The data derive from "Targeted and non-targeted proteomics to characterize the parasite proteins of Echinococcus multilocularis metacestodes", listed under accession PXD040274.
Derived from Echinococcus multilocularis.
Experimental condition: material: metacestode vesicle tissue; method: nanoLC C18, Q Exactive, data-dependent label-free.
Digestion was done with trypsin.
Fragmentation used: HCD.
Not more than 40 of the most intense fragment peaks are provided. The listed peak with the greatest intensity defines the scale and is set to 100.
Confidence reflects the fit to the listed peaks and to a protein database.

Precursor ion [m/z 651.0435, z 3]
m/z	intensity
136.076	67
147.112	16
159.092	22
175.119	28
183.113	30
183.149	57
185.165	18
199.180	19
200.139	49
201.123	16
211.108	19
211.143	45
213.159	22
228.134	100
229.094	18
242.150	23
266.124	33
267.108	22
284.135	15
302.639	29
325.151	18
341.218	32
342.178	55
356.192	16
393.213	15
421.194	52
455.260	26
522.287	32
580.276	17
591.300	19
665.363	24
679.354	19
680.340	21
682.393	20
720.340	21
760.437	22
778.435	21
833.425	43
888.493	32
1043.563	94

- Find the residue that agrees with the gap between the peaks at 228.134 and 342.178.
  Gap: 114.044 | Match: asparagine (N) | Residue mass: 114.043

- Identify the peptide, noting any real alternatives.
  INNIQVIIPILEAVHQH
Estimated confidence: 0.99
Also possible: n/a

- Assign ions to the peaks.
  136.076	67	none
147.112	16	none
159.092	22	none
175.119	28	none
183.113	30	none
183.149	57	int. IP-CO
185.165	18	int. VI-CO
199.180	19	none
200.139	49	a2
201.123	16	none
211.108	19	b2-NH3
211.143	45	int. IP
213.159	22	int. VI
228.134	100	b2
229.094	18	int. NN
242.150	23	int. IQ
266.124	33	y2-H2O
267.108	22	y2-NH3
284.135	15	y2
302.639	29	none
325.151	18	b3-NH3
341.218	32	int. IQV
342.178	55	b3
356.192	16	int. NIQ
393.213	15	none
421.194	52	y3
455.260	26	b4
522.287	32	y9²⁺
580.276	17	none
591.300	19	y5
665.363	24	b6-NH3
679.354	19	none
680.340	21	none
682.393	20	b6
720.340	21	y6
760.437	22	none
778.435	21	none
833.425	43	y7
888.493	32	none
1043.563	94	y9

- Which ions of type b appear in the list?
  b2, b3, b4 and b6.

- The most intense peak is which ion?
  Identity of m/z 228.134: b2 - the first 2 residues (IN), charge 1+.